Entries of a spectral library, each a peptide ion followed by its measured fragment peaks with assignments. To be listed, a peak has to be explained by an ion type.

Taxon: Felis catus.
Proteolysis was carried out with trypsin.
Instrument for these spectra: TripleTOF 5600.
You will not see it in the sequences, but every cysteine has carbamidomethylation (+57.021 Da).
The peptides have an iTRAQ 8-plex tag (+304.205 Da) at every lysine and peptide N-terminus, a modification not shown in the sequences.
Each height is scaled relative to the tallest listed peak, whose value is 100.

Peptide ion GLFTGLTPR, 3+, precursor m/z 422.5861
pic 112.086 / 2 (R-NH3 immonium);
pic 143.117 / 8 (internal GL-CO);
pic 158.092 / 8 (y1-NH3);
pic 159.076 / 3 (internal TG);
pic 171.112 / 4 (internal GL);
pic 175.119 / 15 (y1);
pic 255.146 / 34 (y2-NH3);
pic 272.169 / 22 (y2);
pic 305.210 / 5 (intact tag);
pic 334.233 / 2 (a1);
pic 356.192 / 5 (y3-NH3);
pic 362.230 / 100 (b1);
pic 373.220 / 15 (y3);
pic 447.320 / 41 (a2);
pic 468.298 / 3 (y4-H2O);
pic 475.313 / 40 (b2);
pic 486.304 / 8 (y4);
pic 525.315 / 3 (y5-H2O);
pic 543.326 / 39 (y5);
pic 594.391 / 6 (a3);
pic 622.383 / 7 (b3);
pic 644.369 / 27 (y6);
pic 773.425 / 3 (y7-H2O)
How sure: near certain

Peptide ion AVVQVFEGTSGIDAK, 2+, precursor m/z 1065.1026
pic 305.214 / 24 (intact tag);
pic 376.246 / 100 (b1);
pic 451.323 / 20 (y1);
pic 475.316 / 67 (b2);
pic 522.356 / 39 (y2);
pic 574.393 / 32 (b3);
pic 637.393 / 15 (y3);
pic 702.453 / 61 (b4);
pic 750.464 / 11 (y4);
pic 801.518 / 38 (b5);
pic 894.504 / 23 (y6);
pic 948.568 / 18 (b6);
pic 1052.593 / 18 (y8);
pic 1056.090 / 22 (parent-H2O++);
pic 1077.641 / 24 (b7);
pic 1181.652 / 14 (y9);
pic 1304.744 / 13 (b10-H2O);
pic 1305.707 / 20 (b10-NH3);
pic 1328.721 / 26 (y10);
pic 1361.743 / 13 (b11-H2O);
pic 1427.791 / 14 (y11);
pic 1492.845 / 14 (b12)
How sure: near certain

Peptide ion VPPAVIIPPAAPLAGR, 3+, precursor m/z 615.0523
pic 158.094 / 7 (y1-NH3);
pic 175.118 / 22 (y1);
pic 240.132 / 12 (internal PAA);
pic 268.161 / 8 (internal PAV);
pic 305.209 / 20 (intact tag);
pic 365.217 / 42 (internal PPAV);
pic 376.289 / 10 (a1);
pic 404.280 / 100 (b1);
pic 496.291 / 12 (y5-NH3);
pic 513.311 / 28 (y5);
pic 584.346 / 13 (y6);
pic 655.373 / 11 (y7);
pic 669.413 / 23 (b4);
pic 752.430 / 23 (y8);
pic 768.482 / 22 (b5);
pic 832.455 / 12 (y9-NH3);
pic 849.486 / 69 (y9);
pic 881.586 / 8 (b6);
pic 1228.708 / 18 (y13-NH3)
How sure: near certain